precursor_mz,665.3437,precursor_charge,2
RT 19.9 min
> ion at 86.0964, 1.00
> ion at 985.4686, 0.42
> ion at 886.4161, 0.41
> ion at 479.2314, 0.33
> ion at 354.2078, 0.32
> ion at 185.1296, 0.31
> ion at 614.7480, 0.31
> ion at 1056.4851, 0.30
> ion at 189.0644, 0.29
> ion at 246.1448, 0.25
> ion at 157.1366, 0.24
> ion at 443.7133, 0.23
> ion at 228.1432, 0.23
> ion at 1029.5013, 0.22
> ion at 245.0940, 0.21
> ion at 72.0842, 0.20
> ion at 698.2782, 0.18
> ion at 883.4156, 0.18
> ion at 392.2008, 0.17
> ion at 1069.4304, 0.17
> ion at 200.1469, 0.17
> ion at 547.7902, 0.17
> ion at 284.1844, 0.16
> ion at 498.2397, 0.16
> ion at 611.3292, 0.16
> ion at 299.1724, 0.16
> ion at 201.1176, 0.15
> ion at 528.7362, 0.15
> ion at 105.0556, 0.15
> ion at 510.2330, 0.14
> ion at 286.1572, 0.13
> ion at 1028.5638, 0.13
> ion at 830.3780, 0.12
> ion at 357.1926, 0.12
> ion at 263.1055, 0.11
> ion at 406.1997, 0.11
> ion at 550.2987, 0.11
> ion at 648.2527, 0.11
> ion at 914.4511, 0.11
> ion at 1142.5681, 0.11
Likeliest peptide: ERPDLSMGVAIAA
Reliability: 99%
PTMs: none | Mass error: -2.2 ppm | Matched intensity: 36% | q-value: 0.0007 | Protein match: Uncharacterized protein LOC102654799 (LOC102654799, A0A7M7MWM1) | Organism: Apis mellifera | Measured neutral mass: 1328.673 Da
Ion assignments: 72.0842 (immonium V); 86.0964 (immonium L/I); 286.1572 (b2+); 406.1997 (b7-H2O++); 443.7133 (b8++); 498.2397 (b4+); 611.3292 (b5+); 886.4161 (b8+); 985.4686 (b9+); 1056.4851 (b10+)

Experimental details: Species: Apis mellifera. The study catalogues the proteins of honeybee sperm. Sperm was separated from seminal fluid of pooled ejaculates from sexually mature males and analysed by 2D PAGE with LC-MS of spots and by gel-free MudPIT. Sample conditions: material: sperm; time: adult male, 2-3 weeks after emergence; method: MudPIT, strong cation exchange then C18, Agilent QTOF. Peptides were generated by digestion with trypsin.